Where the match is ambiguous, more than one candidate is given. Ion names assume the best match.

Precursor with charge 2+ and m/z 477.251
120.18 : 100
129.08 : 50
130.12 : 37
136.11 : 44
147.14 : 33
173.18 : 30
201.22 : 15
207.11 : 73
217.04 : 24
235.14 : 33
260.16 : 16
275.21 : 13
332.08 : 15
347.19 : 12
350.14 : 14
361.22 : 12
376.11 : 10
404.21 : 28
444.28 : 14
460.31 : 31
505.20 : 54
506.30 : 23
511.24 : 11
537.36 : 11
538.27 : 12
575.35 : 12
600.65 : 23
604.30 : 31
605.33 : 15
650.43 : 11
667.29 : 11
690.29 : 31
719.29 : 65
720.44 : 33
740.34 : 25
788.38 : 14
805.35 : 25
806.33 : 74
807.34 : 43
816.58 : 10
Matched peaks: y1 at 147.14, y2 at 260.16, y3 at 347.19, y4 at 404.21, y5 at 505.20, y6 at 604.30, y7 at 719.29, y8 at 806.33, b2 at 235.14, b3 at 350.14, y1-H2O at 129.08, y8-H2O at 788.38, b2-H2O at 217.04, b3-H2O at 332.08, a2 at 207.11, y5 iso1 at 506.30, y6 iso1 at 605.33, y7 iso1 at 720.44
Candidate: FSDVTGSIK
Match confidence: 99%
Elemental formula: C42H68N10O15
Backbone bonds with an ion: 8 of 8
Precursor neutral mass: 952.487 Da
Residues the ladder does not order: none

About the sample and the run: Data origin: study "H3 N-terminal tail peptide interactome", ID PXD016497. The sample was taken from Xenopus laevis. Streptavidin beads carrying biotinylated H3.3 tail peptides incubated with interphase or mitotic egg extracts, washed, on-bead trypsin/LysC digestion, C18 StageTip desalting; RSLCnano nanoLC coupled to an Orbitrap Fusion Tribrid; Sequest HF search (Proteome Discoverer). Sample conditions: material: egg extract; extract: biotinylated H3.3 N-terminal tail peptide pull-down, streptavidin beads. The sample was digested using trypsin. Fragmentation technique: HCD. Fragment masses are of low resolution, good to about 0.5 m/z.